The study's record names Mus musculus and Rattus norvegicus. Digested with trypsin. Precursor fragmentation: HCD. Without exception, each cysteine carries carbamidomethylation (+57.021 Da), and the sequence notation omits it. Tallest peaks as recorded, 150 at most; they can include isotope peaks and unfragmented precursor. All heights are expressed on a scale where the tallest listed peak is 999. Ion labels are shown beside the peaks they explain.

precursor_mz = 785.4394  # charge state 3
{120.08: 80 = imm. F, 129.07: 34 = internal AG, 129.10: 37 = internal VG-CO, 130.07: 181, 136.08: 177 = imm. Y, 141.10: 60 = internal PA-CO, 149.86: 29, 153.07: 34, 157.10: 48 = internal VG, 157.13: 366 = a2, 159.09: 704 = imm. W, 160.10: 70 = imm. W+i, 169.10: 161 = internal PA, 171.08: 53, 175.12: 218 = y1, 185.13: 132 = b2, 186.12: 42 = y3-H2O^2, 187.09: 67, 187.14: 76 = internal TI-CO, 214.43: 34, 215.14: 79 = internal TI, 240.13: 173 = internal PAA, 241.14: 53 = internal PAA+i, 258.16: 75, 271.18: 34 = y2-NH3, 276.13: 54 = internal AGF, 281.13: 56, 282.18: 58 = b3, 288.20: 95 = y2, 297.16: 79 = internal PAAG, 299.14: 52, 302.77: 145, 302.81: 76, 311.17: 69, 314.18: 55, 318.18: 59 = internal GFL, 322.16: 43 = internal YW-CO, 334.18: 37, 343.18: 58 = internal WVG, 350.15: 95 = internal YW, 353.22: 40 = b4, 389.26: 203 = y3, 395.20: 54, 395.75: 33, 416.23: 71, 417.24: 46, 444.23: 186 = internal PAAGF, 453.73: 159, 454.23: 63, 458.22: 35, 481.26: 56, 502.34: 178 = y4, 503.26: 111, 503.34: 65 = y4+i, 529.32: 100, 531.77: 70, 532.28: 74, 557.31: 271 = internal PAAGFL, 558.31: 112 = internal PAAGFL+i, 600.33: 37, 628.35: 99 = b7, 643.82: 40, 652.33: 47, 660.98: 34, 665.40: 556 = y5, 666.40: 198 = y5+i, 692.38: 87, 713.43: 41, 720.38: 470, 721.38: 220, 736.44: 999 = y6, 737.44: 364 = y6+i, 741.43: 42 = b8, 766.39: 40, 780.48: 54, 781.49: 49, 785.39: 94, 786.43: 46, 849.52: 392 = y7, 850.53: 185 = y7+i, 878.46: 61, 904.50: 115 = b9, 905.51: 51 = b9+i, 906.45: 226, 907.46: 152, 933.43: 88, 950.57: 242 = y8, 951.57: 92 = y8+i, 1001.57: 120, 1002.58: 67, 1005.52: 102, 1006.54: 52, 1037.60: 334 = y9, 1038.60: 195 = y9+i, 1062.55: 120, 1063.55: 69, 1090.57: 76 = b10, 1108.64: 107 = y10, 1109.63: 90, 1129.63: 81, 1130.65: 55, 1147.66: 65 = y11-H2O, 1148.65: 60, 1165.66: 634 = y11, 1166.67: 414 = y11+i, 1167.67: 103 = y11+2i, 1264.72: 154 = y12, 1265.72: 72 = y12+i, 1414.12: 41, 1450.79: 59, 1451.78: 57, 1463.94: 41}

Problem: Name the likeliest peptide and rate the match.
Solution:
1) ALPAAGFLYWVGASTIAYLTLR [0.99]

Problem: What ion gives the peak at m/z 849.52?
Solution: The m/z 849.52 peak is y7, meaning the last 7 residues (IAYLTLR), charge 1+.